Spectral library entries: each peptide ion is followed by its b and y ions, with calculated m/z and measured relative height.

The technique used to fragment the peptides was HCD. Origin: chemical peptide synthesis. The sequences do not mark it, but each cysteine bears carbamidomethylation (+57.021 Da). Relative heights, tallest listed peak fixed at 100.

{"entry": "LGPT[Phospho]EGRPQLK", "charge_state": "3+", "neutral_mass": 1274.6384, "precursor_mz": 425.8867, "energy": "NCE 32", "ions": {"147.113": [100, "y1+"],"171.113": [43, "b2+"],"260.197": [40, "y2+"],"349.719": [29, "y6++"],"414.240": [40, "y7++"],"485.308": [27, "y4+"],"508.732": [8, "b9++"],"581.784": [36, "y10++"],"698.431": [55, "y6+"],"827.473": [67, "y7+"]}}

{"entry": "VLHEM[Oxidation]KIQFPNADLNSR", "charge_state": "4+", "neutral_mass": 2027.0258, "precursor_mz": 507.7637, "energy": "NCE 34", "ions": {"175.119": [20, "y1+"],"213.160": [6, "b2+"],"240.134": [2, "b4++"],"262.151": [28, "y2+"],"350.219": [13, "b3+"],"376.194": [100, "y3+"],"377.699": [2, "b6++"],"413.890": [1, "b10+++"],"434.241": [3, "b7++"],"443.723": [2, "y8++"],"468.253": [2, "y12+++"],"479.261": [6, "b4+"],"489.278": [72, "y4+"],"498.271": [5, "b8++"],"571.805": [28, "b9++"],"604.305": [44, "y5+"],"620.331": [4, "b10++"],"626.297": [6, "b5+"],"675.342": [14, "y6+"],"677.353": [14, "b11++"],"712.871": [6, "b12++"],"754.392": [4, "b6+"],"770.385": [10, "b13++"],"775.393": [1, "y13++"],"789.385": [3, "y7+"],"867.476": [5, "b7+"],"886.438": [2, "y8+"],"995.534": [5, "b8+"],"1142.603": [6, "b9+"]}}

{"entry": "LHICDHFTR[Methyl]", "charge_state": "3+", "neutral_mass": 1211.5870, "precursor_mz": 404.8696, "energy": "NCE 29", "ions": {"189.135": [17, "y1+"],"251.150": [85, "b2+"],"287.658": [39, "y4++"],"290.182": [41, "y2+"],"345.172": [11, "y5++"],"364.234": [7, "b3+"],"388.679": [2, "b6++"],"425.187": [83, "y6++"],"437.251": [91, "y3+"],"481.729": [100, "y7++"],"550.259": [37, "y8++"],"639.292": [7, "b5+"],"689.337": [37, "y5+"],"849.367": [48, "y6+"],"962.451": [9, "y7+"]}}

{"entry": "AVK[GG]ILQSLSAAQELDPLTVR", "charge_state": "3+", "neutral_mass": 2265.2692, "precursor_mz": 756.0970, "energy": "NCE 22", "ions": {"171.113": [3, "b2+"],"175.119": [9, "y1+"],"274.187": [8, "y2+"],"293.190": [16, "y5++"],"350.703": [3, "y6++"],"375.235": [13, "y3+"],"413.251": [17, "b3+"],"427.758": [2, "b7++"],"471.766": [2, "y8++"],"484.300": [5, "b8++"],"488.319": [2, "y4+"],"526.335": [15, "b4+"],"527.816": [11, "b9++"],"535.796": [24, "y9++"],"563.335": [15, "b10++"],"571.314": [17, "y10++"],"585.372": [94, "y5+"],"598.854": [36, "b11++"],"606.833": [10, "y11++"],"639.419": [20, "b5+"],"650.349": [19, "y12++"],"662.883": [33, "b12++"],"700.399": [100, "y6+"],"706.891": [5, "y13++"],"727.404": [93, "b13++"],"750.407": [38, "y14++"],"767.477": [28, "b6+"],"783.946": [26, "b14++"],"813.483": [100, "y7+"],"841.460": [34, "b15++"],"854.509": [12, "b7+"],"870.978": [6, "y16++"],"889.986": [3, "b16++"],"927.520": [4, "y17++"],"942.525": [68, "y8+"],"946.528": [3, "b17++"],"967.594": [26, "b8+"],"997.052": [3, "b18++"],"1046.586": [2, "b19++"],"1048.589": [8, "y18++"],"1054.625": [18, "b9+"],"1070.584": [55, "y9+"],"1125.663": [22, "b10+"],"1141.621": [22, "y10+"],"1196.700": [26, "b11+"],"1212.658": [7, "y11+"],"1299.690": [7, "y12+"],"1324.758": [7, "b12+"],"1453.801": [2, "b13+"],"1681.912": [5, "b15+"]}}

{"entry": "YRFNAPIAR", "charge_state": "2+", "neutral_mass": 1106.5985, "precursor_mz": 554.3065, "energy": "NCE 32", "ions": {"175.119": [100, "y1+"],"456.293": [50, "y4+"],"527.330": [25, "y5+"],"641.373": [25, "y6+"],"652.320": [50, "b5+"],"788.441": [100, "y7+"],"862.457": [25, "b7+"],"933.494": [50, "b8+"]}}

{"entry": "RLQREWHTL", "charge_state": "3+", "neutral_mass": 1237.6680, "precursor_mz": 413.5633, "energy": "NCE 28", "ions": {"132.102": [7, "y1+"],"233.150": [20, "y2+"],"270.192": [3, "b2+"],"277.680": [3, "b4++"],"342.201": [11, "b5++"],"435.241": [9, "b6++"],"503.770": [100, "b7++"],"554.294": [9, "b8++"],"869.474": [3, "b6+"]}}

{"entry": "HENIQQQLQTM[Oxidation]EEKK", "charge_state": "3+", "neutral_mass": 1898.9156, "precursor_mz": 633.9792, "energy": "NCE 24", "ions": {"147.113": [12, "y1+"],"267.109": [25, "b2+"],"275.208": [25, "y2+"],"311.651": [14, "b5++"],"375.680": [41, "b6++"],"381.152": [10, "b3+"],"391.192": [4, "y6++"],"404.250": [4, "y3+"],"439.709": [53, "b7++"],"455.221": [4, "y7++"],"494.236": [39, "b4+"],"496.251": [25, "b8++"],"511.763": [20, "y8++"],"533.293": [6, "y4+"],"575.792": [10, "y9++"],"610.805": [12, "b10++"],"622.294": [100, "b5+"],"639.822": [12, "y10++"],"680.328": [14, "y5+"],"703.851": [4, "y11++"],"748.844": [2, "b12++"],"750.353": [33, "b6+"],"760.393": [4, "y12++"],"781.376": [53, "y6+"],"813.365": [4, "b13++"],"817.414": [43, "y13++"],"878.411": [57, "b7+"],"881.936": [47, "y14++"],"909.435": [73, "y7+"],"991.496": [18, "b8+"],"1022.519": [41, "y8+"],"1119.554": [4, "b9+"],"1150.577": [18, "y9+"]}}

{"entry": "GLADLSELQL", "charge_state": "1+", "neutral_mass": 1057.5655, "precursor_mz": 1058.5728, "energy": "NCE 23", "ions": {"242.150": [3, "b3+"],"260.160": [6, "y2+"],"357.177": [4, "b4+"],"373.245": [4, "y3+"],"470.261": [14, "b5+"],"502.287": [6, "y4+"],"557.293": [10, "b6+"],"589.319": [15, "y5+"],"686.336": [57, "b7+"],"702.403": [5, "y6+"],"799.420": [100, "b8+"],"817.430": [4, "y7+"],"888.467": [6, "y8+"],"927.478": [84, "b9+"]}}

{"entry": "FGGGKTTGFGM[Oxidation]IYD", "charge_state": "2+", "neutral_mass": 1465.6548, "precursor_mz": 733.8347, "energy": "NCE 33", "ions": {"134.045": [3, "y1+"],"205.097": [20, "b2+"],"262.119": [6, "b3+"],"297.108": [100, "y2+"],"319.140": [5, "b4+"],"410.192": [7, "y3+"],"427.214": [2, "b9++"],"447.235": [14, "b5+"],"455.725": [35, "b10++"],"529.242": [42, "b11++"],"548.283": [11, "b6+"],"585.784": [2, "b12++"],"649.330": [14, "b7+"],"706.352": [18, "b8+"],"853.420": [28, "b9+"],"910.442": [73, "b10+"],"1057.477": [63, "b11+"],"1170.561": [24, "b12+"],"1262.572": [2, "y12+"]}}